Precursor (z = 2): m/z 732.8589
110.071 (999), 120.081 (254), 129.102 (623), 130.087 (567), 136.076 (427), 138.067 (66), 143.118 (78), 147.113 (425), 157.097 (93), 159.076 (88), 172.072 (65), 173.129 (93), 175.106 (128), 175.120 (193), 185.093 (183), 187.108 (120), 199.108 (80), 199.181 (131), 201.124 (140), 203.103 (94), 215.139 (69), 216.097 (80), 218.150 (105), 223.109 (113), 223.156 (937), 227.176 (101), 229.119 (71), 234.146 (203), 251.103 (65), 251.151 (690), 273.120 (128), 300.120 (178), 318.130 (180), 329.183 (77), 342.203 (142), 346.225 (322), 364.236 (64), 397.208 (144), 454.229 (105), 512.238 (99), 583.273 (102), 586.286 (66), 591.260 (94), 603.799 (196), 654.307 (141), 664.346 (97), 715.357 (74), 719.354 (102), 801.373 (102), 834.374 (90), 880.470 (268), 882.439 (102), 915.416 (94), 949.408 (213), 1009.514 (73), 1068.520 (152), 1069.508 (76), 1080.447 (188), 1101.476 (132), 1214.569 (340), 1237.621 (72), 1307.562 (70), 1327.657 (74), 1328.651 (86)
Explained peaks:
m/z 147.113: y1 +K
m/z 234.146: y2 +S
m/z 397.208: y3 +Y
m/z 512.238: y4 +D
m/z 583.273: y5 +A
m/z 654.307: y6 +A
m/z 801.373: y7 +F
m/z 915.416: y8 +N
m/z 1101.476: y10 +GE
m/z 1214.569: y11 +L
m/z 1327.657: y12 +L
m/z 251.151: b2 +HL
m/z 364.236: b3 +L
m/z 664.346: b6 +GEN
m/z 882.439: b8 +FA
m/z 1068.520: b10 +AD
m/z 129.102: y1-H2O
m/z 130.087: y1-NH3
m/z 346.225: b3-H2O
m/z 223.156: a2
m/z 199.181: int LL-CO
m/z 223.109: int YS-CO
m/z 227.176: int LL
m/z 251.103: int YS
m/z 110.071: imm(H)
m/z 120.081: imm(F)
m/z 136.076: imm(Y)
m/z 1328.651: y12 M+1
Best hit: HLLGENFAADYSK
Confidence: 99%
Next best: n/a
Theoretical neutral mass: 1463.7045 Da
Share of listed intensity explained: 65%
Backbone bonds with an ion: 11 of 12
Neutral mass: 1463.703 Da
Residues the ladder does not order: G4-E5

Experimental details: The proteins were cleaved with trypsin. Fragmentation used: HCD.